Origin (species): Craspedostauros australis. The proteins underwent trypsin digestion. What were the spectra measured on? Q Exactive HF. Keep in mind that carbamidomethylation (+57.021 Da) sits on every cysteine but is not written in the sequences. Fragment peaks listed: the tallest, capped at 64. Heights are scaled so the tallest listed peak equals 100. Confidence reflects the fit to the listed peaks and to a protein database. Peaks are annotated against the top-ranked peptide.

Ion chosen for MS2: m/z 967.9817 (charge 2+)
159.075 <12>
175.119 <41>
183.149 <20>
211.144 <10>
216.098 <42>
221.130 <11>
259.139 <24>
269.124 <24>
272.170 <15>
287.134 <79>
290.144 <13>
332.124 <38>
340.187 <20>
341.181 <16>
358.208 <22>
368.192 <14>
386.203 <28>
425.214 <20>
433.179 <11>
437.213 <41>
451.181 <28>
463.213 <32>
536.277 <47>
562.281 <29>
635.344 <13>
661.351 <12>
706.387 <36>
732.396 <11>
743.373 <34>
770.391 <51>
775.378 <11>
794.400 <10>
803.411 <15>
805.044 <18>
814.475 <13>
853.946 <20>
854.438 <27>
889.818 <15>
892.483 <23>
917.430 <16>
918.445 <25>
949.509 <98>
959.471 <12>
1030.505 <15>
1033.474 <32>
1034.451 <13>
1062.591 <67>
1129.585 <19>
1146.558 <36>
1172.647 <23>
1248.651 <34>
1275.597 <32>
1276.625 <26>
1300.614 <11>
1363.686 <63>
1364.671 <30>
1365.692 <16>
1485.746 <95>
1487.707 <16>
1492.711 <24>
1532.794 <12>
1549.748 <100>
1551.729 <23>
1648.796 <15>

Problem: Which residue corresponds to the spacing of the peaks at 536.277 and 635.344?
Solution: They sit 99.067 apart, and that matches valine (V) (residue mass 99.068).

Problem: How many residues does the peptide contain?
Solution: Peptide length = 20 residues.

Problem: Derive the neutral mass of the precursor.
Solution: From (m/z − 1.00728) × 2 we get 1933.949 Da.

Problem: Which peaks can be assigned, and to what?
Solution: b2 (159.075), y1 (175.119), b3 (216.098), a4 (259.139), b4-H2O (269.124), b4 (287.134), y2 (290.144), a5 (358.208), b5-H2O (368.192), b5 (386.203), b6-H2O (425.214), y3 (437.213), y4 (536.277), y5 (635.344), y6 (706.387), y15^2 (775.378), y8 (892.483), y9 (949.509), prec-NH3^2 (959.471), y10 (1062.591), y12 (1248.651), b15 (1300.614), y13 (1363.686), y14 (1492.711), y15 (1549.748), y16 (1648.796)

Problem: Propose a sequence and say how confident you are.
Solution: {"TGGAVGEDGELGSVAVVFDR": 0.99}

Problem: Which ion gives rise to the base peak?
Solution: What appears at m/z 1549.748 is y15, namely the last 15 residues (GEDGELGSVAVVFDR), charge 1+.

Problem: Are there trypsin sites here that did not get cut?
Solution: No missed sites.